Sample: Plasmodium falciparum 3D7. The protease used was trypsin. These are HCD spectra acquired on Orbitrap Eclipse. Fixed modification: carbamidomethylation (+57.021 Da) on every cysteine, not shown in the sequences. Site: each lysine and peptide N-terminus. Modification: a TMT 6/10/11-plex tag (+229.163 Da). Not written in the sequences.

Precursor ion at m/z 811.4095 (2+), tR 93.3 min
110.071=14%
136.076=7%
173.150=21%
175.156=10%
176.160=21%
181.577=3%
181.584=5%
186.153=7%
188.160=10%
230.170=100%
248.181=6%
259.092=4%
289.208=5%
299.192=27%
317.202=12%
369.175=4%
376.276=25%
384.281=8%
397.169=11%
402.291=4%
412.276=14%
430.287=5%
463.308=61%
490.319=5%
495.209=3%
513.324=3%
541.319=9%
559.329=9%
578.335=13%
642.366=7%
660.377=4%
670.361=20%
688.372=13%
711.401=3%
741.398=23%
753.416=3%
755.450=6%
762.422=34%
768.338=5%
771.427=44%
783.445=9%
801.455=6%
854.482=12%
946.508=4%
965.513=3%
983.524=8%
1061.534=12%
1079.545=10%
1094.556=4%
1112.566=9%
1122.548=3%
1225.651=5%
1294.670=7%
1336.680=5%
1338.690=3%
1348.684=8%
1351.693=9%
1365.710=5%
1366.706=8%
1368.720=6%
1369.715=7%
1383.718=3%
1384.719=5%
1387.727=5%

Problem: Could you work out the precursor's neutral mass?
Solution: The value is 1620.804 Da, the product of (m/z − 1.00728) and 2.

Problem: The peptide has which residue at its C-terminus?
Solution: Lysine (K)

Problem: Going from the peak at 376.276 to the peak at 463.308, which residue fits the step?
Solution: The residue mass of serine (S) is 87.032, which matches the gap of 87.032.

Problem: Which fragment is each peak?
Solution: 376.276: y1, 463.308: y2, 578.335: y3, 741.398: y4, 854.482: y5, 983.524: y6, 1112.566: y7, 1225.651: y8, 397.169: b1, 768.338: b4, 965.513: y6-18, 1094.556: y7-18, 412.276: b2-98, 541.319: b3-98, 670.361: b4-98, 783.445: b5-98, 946.508: b6-98, 1061.534: b7-98, 369.175: a1, 762.422: precursor-98^2+, 136.076: imm Y, 230.170: cleaved tag

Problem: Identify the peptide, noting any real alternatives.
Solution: S(ph)IEEIYDSK (confident, 99%)

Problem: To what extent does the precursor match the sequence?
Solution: A theoretical m/z of 811.4100 puts the error at -0.6 ppm.

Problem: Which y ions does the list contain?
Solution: y1, y2, y3, y4, y5, y6, y7 and y8.

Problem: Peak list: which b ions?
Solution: b1 and b4.